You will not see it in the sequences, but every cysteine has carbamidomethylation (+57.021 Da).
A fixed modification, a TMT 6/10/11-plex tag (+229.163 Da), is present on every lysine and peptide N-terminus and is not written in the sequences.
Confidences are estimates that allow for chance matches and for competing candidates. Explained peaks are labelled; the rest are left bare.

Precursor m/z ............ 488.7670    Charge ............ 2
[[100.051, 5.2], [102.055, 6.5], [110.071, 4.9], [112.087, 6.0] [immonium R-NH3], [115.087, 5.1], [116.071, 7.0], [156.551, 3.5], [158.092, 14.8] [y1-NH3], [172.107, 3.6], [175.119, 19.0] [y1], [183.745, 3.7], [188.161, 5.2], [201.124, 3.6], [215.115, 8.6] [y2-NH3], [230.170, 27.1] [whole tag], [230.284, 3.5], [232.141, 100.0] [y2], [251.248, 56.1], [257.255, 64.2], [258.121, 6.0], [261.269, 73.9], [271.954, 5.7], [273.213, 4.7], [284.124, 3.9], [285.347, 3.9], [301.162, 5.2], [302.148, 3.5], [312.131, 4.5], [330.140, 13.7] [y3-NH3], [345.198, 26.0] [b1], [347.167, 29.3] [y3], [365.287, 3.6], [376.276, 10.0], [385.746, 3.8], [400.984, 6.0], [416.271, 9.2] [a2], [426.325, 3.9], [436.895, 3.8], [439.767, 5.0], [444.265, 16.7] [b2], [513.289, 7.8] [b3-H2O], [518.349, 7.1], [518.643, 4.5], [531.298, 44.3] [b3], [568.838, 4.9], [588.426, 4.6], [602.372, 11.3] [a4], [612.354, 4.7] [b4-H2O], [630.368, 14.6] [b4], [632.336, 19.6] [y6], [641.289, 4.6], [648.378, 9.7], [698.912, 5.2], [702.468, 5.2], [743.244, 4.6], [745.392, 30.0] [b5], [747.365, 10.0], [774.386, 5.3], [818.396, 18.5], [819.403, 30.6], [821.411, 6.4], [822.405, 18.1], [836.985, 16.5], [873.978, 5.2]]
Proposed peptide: DVSVN(deam)GR
Reliability: firm, 99%
PTMs: deamidation on N5; Theoretical neutral mass: 975.5188 Da; Explained intensity: 46%; Bond coverage: 6 of 6; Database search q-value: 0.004; Residues the ladder does not order: none

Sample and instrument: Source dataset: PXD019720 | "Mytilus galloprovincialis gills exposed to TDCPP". The sample originates from Mytilus galloprovincialis. Sample conditions: run type: fraction series; material: gills; mixed conditions: control, solvent control (acetone) and TDCPP 10 µg/L at 7 and 28 days; extract: high pH reversed-phase peptide fraction; fraction: fraction 1. The sample was digested using trypsin. These spectra were measured on LTQ Orbitrap Elite.